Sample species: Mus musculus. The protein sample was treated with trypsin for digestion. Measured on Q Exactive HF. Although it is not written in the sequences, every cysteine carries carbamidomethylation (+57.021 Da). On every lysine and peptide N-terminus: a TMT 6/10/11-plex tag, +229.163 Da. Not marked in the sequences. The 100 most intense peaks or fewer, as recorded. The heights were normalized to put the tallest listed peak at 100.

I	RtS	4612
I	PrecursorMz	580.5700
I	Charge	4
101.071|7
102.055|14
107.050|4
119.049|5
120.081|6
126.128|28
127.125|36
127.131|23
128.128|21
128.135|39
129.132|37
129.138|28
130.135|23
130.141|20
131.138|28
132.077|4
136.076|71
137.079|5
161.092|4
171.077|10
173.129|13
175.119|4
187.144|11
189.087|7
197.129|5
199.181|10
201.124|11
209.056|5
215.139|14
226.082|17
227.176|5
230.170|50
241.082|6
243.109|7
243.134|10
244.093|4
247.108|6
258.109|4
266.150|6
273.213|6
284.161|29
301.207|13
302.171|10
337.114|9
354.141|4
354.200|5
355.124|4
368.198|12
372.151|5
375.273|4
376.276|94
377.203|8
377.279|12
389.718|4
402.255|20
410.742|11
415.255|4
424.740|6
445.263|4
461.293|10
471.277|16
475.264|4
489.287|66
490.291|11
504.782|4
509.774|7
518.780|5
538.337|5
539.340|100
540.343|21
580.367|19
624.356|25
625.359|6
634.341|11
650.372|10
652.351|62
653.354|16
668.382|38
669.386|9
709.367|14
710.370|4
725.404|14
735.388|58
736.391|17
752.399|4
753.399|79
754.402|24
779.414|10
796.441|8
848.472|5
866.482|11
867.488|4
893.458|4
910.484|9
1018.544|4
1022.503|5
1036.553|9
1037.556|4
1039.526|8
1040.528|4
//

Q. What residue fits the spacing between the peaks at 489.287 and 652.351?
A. Peak-to-peak difference 163.064; matches tyrosine (Y), residue mass 163.063.

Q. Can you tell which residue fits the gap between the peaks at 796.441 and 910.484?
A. A residue mass of 114.043, that of asparagine (N), matches the observed gap of 114.043.

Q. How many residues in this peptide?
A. Peptide length = 16 residues.

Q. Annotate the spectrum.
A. 376.276 is y1 +K, 539.340 is y2 +Y, 668.382 is y3 +E, 796.441 is y4 +Q, 910.484 is y5 +N, 1039.526 is y6 +E, 301.207 is b1 +A, 402.255 is b2 +T, 489.287 is b3 +S, 652.351 is b4 +Y, 753.399 is b5 +T, 866.482 is b6 +I, 650.372 is y3-H2O, 779.414 is y4-NH3, 389.718 is y4-H2O++, 893.458 is y5-NH3, 1022.503 is y6-NH3, 471.277 is b3-H2O, 634.341 is b4-H2O, 735.388 is b5-H2O, 848.472 is b6-H2O, 1036.553 is b8-H2O, 273.213 is a1, 461.293 is a3, 624.356 is a4, 725.404 is a5, 161.092 is internal-TS-CO, 171.077 is internal-TS-H2O, 173.129 is internal-SL-CO, 187.144 is internal-TI-CO, 189.087 is internal-TS, 197.129 is internal-TI-H2O, 199.181 is internal-LI-CO, 201.124 is internal-SL, 215.139 is internal-TI, 226.082 is internal-EN-H2O, 227.176 is internal-LI, 243.109 is internal-NQ, 243.134 is internal-IE, 244.093 is internal-EN, 258.109 is internal-QE, 284.161 is internal-ITS-H2O, 302.171 is internal-ITS, 354.141 is internal-ENQ-H2O, 372.151 is internal-ENQ, 415.255 is internal-ITSL, 101.071 is immonium Q, 102.055 is immonium E, 136.076 is immonium Y, 230.170 is whole tag, 126.128 is reporter, 127.125 is reporter, 127.131 is reporter, 128.128 is reporter, 128.135 is reporter, 129.132 is reporter, 129.138 is reporter, 130.135 is reporter, 130.141 is reporter, 131.138 is reporter, 137.079 is immonium Y M+1, 377.279 is y1 M+1, 490.291 is b3 M+1, 540.343 is y2 M+1, 625.359 is a4 M+1, 653.354 is b4 M+1, 669.386 is y3 M+1, 736.391 is b5-H2O M+1, 754.402 is b5 M+1, 867.488 is b6 M+1, 1037.556 is b8-H2O M+1, 1040.528 is y6 M+1

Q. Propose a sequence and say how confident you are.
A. ATSYTITSLIENQEYK (confidence 0.99)

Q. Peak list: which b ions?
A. b1, b2, b3, b4, b5 and b6.

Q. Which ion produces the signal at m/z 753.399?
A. The m/z 753.399 peak is b5, meaning the first 5 residues (ATSYT), charge 1+.

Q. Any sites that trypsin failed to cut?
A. None present.

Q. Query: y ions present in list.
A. y1, y2, y3, y4, y5 and y6.